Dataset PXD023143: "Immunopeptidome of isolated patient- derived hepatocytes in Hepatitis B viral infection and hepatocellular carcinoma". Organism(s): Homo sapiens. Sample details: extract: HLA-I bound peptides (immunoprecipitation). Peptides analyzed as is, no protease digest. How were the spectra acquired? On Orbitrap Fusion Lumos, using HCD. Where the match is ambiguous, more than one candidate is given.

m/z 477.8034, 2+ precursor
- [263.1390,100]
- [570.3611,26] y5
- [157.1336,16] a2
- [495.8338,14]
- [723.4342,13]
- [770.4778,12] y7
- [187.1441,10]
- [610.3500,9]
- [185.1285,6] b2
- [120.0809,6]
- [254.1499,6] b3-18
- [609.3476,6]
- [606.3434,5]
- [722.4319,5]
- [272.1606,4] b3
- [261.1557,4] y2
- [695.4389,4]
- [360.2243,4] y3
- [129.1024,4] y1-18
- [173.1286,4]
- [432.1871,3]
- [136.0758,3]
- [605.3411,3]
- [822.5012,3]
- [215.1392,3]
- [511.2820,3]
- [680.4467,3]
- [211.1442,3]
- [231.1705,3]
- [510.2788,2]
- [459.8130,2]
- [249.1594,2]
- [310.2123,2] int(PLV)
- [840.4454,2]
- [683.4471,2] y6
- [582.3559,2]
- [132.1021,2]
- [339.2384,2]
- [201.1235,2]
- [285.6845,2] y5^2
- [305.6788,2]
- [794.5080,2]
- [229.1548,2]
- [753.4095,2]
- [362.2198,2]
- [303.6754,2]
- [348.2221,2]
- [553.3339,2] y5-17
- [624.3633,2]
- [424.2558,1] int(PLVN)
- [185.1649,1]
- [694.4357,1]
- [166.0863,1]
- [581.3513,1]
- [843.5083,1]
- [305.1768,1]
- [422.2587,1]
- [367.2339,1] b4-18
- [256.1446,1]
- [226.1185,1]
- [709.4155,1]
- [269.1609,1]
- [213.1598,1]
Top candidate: ALSIPLVNK
Assignment confidence: very strong
Also possible: nothing close
Mods: none
Formula: C44H79N11O12
Backbone bonds with an ion: 5 of 8
Taxon: Homo sapiens
Neutral mass: 953.592 Da